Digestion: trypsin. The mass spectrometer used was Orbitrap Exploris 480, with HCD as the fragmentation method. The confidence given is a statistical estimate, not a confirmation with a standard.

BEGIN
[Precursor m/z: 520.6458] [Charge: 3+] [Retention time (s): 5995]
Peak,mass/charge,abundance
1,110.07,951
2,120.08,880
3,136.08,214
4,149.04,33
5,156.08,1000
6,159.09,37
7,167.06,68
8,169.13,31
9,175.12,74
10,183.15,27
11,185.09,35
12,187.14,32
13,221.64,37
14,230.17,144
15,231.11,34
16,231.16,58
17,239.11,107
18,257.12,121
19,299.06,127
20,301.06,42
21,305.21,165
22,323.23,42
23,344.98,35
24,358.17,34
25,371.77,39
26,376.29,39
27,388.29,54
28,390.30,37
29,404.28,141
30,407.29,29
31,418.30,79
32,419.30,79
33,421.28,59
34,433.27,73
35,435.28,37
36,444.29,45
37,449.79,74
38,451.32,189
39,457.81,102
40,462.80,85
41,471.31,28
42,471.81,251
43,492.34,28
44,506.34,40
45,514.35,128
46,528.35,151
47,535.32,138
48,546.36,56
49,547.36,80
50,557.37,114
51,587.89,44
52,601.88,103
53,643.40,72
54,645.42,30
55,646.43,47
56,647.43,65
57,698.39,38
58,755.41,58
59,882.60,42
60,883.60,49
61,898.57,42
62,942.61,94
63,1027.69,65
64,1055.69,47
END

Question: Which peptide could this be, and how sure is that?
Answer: (+304.21)-RLPVATIFTTH, probability 99%

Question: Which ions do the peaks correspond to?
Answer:
- imm. H, 110.07
- imm. F, 120.08
- y1, 156.08
- b1²⁺, 231.16
- y2-H2O, 239.11
- y2, 257.12
- tag ion, 305.21
- y3, 358.17
- b5²⁺, 421.28
- b6-H2O²⁺, 462.80
- b6²⁺, 471.81
- b7²⁺, 528.35
- b2-NH3, 557.37
- b8²⁺, 601.88
- b9-H2O²⁺, 643.40
- b6, 942.61
- a7, 1027.69
- b7, 1055.69

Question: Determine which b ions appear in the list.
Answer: b1, b5, b6, b7 and b8.

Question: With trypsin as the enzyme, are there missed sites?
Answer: The chain stayed uncut after R1, which makes 1.

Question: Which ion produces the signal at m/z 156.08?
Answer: Peak m/z 156.08 -> y1: the last residue (H), charge 1+.

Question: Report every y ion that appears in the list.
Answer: y1, y2 and y3.